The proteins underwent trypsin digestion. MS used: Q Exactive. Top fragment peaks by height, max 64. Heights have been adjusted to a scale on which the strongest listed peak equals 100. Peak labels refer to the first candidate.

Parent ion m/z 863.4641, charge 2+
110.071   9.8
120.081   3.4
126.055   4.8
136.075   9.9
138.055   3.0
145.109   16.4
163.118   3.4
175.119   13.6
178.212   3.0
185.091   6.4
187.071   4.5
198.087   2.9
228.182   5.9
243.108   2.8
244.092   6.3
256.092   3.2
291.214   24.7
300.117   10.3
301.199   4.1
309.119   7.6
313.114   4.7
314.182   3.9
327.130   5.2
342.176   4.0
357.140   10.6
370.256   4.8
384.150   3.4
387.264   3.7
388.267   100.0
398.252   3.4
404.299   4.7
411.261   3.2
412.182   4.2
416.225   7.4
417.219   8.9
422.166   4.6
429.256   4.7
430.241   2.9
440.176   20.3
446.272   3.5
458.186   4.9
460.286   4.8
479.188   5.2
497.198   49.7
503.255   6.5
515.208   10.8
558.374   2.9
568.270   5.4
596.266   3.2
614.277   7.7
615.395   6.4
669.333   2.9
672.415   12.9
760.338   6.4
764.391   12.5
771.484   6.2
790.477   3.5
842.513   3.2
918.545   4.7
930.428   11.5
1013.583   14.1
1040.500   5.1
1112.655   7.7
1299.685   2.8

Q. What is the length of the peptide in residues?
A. 19 residues long.

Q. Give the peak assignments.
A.
291.214: y1
388.267: y2
558.374: y4
615.395: y5
672.415: y6
771.484: y7
842.513: y8
1013.583: y11
1112.655: y12
185.091: b2
300.117: b3
357.140: b4
458.186: b5
515.208: b6
614.277: b7
370.256: y2-H2O
440.176: b5-H2O
497.198: b6-H2O
596.266: b7-H2O
187.071: int AD
243.108: int GGGA
244.092: int ADG
145.109: cleaved tag

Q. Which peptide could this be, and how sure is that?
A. [+42.0106]-AADGTGVVGGGAVGGGLPK[+144.1021] (99%)

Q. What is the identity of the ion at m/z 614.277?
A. The peak at m/z 614.277 belongs to b7, i.e. the first 7 residues (AADGTGV), charge 1+.